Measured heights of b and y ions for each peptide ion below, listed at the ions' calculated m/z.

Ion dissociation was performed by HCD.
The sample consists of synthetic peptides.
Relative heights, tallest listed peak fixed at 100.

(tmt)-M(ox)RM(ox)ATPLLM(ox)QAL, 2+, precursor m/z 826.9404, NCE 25
132.1019 (3%) = y(1); 331.1976 (10%) = y(3); 478.2330 (9%) = y(4)
531.7855 (4%) = b(7)²⁺; 588.3275 (11%) = b(8)²⁺; 591.3171 (4%) = y(5)
661.8452 (24%) = b(9)²⁺; 725.8745 (58%) = b(10)²⁺; 751.3792 (4%) = b(4)
761.3931 (100%) = b(11)²⁺; 801.4539 (26%) = y(7); 852.4269 (22%) = b(5)
902.5016 (4%) = y(8); 1062.5637 (9%) = b(7); 1175.6478 (10%) = b(8)
1322.6832 (5%) = b(9)

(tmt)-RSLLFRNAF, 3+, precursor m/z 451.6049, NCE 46
166.0863 (100%) = y(1); 193.6393 (93%) = b(1)²⁺; 237.1234 (9%) = y(2)
237.1553 (56%) = b(2)²⁺; 293.6974 (53%) = b(3)²⁺; 350.2394 (72%) = b(4)²⁺
423.7736 (51%) = b(5)²⁺; 473.3033 (12%) = b(2); 507.2674 (83%) = y(4)
586.3874 (36%) = b(3); 654.3358 (67%) = y(5); 699.4715 (48%) = b(4)
767.4199 (40%) = y(6); 846.5399 (28%) = b(5); 880.5040 (11%) = y(7)
967.5359 (11%) = y(8)

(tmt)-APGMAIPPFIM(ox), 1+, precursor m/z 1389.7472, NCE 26
301.2073 (4%) = b(1); 586.3220 (3%) = b(4); 620.3112 (64%) = y(5)
657.3591 (20%) = b(5); 733.3953 (3%) = y(6); 770.4432 (100%) = b(6)
867.4960 (5%) = b(7); 1089.5471 (10%) = y(10); 1111.6172 (5%) = b(9)
1224.7012 (13%) = b(10)

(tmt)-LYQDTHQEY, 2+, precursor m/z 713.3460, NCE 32
182.0812 (17%) = y(1); 343.2543 (14%) = b(1); 439.1823 (7%) = y(3)
494.2585 (44%) = b(6)²⁺; 506.3176 (12%) = b(2); 558.2878 (82%) = b(7)²⁺
576.2413 (10%) = y(4); 622.8091 (57%) = b(8)²⁺; 634.3762 (12%) = b(3)
677.2889 (9%) = y(5); 749.4031 (100%) = b(4); 792.3159 (1%) = y(6)
850.4508 (74%) = b(5); 987.5097 (29%) = b(6); 1083.4377 (2%) = y(8)
1115.5682 (1%) = b(7)

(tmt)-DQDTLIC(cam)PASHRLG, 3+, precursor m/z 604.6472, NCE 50
345.1971 (22%) = b(1); 473.2557 (16%) = b(2); 482.2834 (6%) = y(4)
569.3154 (9%) = y(5); 588.2827 (100%) = b(3); 640.3525 (10%) = y(6)
689.3303 (45%) = b(4); 737.4053 (18%) = y(7); 802.4144 (12%) = b(5)
897.4360 (4%) = y(8)